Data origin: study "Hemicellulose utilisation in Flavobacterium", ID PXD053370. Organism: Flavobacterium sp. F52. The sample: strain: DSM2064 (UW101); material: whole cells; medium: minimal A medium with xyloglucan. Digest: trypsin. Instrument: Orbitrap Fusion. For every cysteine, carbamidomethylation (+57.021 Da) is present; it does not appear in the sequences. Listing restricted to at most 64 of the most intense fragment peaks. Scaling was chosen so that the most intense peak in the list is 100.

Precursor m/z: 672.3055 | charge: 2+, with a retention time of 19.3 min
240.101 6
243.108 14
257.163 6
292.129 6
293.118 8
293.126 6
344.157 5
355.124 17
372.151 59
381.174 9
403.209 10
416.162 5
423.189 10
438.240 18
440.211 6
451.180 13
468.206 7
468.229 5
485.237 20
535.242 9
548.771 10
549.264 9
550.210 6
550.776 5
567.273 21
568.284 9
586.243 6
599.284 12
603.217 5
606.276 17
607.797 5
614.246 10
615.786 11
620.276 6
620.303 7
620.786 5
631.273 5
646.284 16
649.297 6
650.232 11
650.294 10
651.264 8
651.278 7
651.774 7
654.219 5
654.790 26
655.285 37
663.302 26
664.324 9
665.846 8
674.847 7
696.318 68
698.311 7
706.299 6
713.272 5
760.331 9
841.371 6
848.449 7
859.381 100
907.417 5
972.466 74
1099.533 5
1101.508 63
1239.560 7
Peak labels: 243.108 [b2]; 292.129 [internal YQ]; 344.157 [a3]; 355.124 [b3-NH3]; 372.151 [b3]; 468.206 [b4-NH3]; 485.237 [b4]; 535.242 [internal ELYE]; 549.264 [y4-H2O]; 550.210 [internal EEYQ]; 567.273 [y4]; 606.276 [y9-H2O(2+)]; 631.273 [b5-NH3]; 663.302 [precursor-H2O(2+)]; 696.318 [y5]; 841.371 [y6-H2O]; 859.381 [y6]; 972.466 [y7]; 1101.508 [y8]
Potential peptides:
1. NQELYEEYQK (confidence 0.99)
Mass error: -5.7 ppm | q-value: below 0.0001